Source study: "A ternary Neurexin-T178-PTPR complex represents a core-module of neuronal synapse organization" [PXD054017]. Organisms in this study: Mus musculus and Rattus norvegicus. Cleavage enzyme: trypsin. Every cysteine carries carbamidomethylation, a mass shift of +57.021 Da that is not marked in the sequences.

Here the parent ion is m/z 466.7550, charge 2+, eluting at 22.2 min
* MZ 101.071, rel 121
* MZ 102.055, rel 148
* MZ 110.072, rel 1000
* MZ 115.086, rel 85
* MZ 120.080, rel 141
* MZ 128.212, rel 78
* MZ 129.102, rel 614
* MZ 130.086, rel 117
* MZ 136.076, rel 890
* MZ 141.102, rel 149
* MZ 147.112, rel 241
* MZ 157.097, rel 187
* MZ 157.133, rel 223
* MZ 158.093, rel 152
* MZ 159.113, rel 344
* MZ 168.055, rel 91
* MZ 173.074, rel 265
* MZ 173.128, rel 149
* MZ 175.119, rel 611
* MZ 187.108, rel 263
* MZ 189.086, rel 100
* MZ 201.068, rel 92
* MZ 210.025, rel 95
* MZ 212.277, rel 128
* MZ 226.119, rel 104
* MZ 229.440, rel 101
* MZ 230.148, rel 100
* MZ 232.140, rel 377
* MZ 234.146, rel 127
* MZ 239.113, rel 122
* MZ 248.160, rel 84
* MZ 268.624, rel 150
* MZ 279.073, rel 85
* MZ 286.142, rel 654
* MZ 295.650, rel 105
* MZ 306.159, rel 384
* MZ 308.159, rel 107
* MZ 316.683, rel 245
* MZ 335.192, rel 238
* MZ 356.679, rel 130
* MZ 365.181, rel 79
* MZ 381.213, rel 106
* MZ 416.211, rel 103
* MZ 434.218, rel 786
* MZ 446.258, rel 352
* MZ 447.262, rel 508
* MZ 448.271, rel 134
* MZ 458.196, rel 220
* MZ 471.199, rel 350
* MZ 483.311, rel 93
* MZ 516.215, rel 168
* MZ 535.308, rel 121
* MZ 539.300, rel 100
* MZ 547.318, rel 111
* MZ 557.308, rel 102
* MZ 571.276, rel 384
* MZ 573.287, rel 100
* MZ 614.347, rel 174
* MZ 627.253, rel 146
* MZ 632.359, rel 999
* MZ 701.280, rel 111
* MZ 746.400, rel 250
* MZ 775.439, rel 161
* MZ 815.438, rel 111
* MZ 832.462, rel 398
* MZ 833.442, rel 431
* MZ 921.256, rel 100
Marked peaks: 147.112 y1 +K, 234.146 y2 +S, 335.192 y3 +T, 448.271 y4 +L, 535.308 y5 +S, 632.359 y6 +P, 316.683 y6++, 746.400 y7 +N, 833.442 y8 +S, 187.108 b2 +VS, 129.102 y1-H2O, 130.086 y1-NH3, 614.347 y6-H2O, 159.113 a2
Interpretation: VSNPSLTSK (confident)
Modifications: none; Mass error: -2.2 ppm; Explained intensity: 27%; Bonds covered: 8 of 8; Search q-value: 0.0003; Order not shown by the fragments: none